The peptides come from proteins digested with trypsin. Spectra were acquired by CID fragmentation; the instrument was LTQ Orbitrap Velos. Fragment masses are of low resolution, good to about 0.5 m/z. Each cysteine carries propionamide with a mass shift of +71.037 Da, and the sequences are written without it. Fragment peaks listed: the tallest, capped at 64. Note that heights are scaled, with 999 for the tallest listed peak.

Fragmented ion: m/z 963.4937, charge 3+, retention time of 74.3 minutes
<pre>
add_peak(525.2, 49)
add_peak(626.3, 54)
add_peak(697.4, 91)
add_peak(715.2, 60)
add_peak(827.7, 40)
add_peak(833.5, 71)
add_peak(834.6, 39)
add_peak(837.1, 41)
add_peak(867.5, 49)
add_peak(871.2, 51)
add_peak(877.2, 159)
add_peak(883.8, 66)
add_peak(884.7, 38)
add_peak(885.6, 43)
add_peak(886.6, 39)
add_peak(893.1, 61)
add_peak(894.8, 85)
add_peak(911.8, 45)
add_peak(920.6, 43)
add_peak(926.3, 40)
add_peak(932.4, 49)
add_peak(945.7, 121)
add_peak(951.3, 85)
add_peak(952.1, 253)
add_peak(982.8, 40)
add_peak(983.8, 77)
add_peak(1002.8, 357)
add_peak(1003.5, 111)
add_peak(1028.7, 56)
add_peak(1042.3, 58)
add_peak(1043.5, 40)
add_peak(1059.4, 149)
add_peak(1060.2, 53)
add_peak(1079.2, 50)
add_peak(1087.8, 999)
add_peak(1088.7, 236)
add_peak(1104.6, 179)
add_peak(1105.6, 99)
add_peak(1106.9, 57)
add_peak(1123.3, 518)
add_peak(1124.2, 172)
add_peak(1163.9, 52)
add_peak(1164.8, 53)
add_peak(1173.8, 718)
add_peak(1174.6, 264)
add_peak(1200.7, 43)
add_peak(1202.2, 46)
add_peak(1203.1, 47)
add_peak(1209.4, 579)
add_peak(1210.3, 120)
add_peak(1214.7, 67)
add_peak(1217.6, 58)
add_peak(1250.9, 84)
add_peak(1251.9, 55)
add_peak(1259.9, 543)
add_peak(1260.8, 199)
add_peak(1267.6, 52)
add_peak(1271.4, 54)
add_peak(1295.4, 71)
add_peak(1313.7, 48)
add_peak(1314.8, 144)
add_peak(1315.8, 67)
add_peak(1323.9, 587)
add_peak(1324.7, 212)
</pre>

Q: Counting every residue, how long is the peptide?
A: The peptide is 28 residues long.

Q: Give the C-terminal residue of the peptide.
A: K, that is, lysine.

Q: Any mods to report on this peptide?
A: Negative.

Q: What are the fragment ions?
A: y7 = 833.5, y8 +V = 932.4, y10 +GD = 1104.6, y11 +L = 1217.6, y16²⁺ = 894.8, y17²⁺ +D = 952.1, y18²⁺ +T = 1002.8, y19²⁺ +I = 1059.4, y20²⁺ +G = 1087.8, y21²⁺ +A = 1123.3, y22²⁺ +T = 1173.8, y23²⁺ +A = 1209.4, y24²⁺ +T = 1259.9, y25²⁺ +A = 1295.4, y26²⁺ +G = 1323.9, b18²⁺ = 893.1, b21²⁺ +GDV = 1028.7, b24²⁺ +TFV = 1202.2, y24-H2O²⁺ = 1250.9, b6-H2O = 525.2, b8-H2O = 697.4, b10-H2O = 867.5, y7+i = 834.6, y10+i = 1105.6

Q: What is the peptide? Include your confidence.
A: IEGATATAGITDYAQHALGDVTFVELPK, probability 0.99

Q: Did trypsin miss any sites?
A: None.

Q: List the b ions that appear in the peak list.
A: b18, b21 and b24.

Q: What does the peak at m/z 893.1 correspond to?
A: You are looking at b18²⁺ at m/z 893.1, which corresponds to the first 18 residues (IEGATATAGITDYAQHAL), charge 2+.

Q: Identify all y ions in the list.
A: y7, y8, y10, y11, y16, y17, y18, y19, y20, y21, y22, y23, y24, y25 and y26.